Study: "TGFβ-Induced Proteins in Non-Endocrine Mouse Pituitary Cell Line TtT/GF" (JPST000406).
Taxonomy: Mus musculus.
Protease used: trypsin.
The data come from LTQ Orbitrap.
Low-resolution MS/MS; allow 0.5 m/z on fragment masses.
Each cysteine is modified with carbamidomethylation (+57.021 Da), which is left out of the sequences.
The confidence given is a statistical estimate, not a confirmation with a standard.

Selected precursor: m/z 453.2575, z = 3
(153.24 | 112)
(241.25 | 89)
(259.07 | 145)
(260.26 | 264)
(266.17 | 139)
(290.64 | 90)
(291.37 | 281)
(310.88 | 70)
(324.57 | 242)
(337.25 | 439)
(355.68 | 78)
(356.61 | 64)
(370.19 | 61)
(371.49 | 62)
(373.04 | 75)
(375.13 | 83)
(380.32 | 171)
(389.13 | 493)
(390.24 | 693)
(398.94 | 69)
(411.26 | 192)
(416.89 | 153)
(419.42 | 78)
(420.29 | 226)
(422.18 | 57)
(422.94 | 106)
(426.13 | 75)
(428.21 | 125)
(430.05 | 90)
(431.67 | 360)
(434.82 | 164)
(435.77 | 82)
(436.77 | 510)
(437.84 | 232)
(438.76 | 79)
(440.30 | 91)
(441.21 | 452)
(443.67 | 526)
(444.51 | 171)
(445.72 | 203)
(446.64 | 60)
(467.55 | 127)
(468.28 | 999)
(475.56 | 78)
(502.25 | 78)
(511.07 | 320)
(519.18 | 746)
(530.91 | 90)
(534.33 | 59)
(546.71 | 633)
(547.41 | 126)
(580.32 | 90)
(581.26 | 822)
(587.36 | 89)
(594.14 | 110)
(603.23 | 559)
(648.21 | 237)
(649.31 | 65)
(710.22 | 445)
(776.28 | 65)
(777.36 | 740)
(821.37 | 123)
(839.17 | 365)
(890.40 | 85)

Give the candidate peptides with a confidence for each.
R[+6.0201]QVEEEIMALK[+6.0201], firm

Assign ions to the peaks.
153.24  y1
260.26  b4(2+)
266.17  y2
291.37  y5(2+)
324.57  b5(2+)
337.25  y3
355.68  y6(2+)
373.04  b3-NH3
380.32  b6-H2O(2+)
389.13  b6(2+)
390.24  b3
420.29  y7(2+)
436.77  b7-H2O(2+)
445.72  b7(2+)
468.28  y4
511.07  b8(2+)
519.18  b4
534.33  y9(2+)
546.71  b9(2+)
581.26  y5
603.23  b10(2+)
648.21  b5
649.31  b5 iso1
710.22  y6
777.36  b6
839.17  y7
890.40  b7

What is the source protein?
Plectin (Plec, Q9QXS1), residues 2066 to 2076.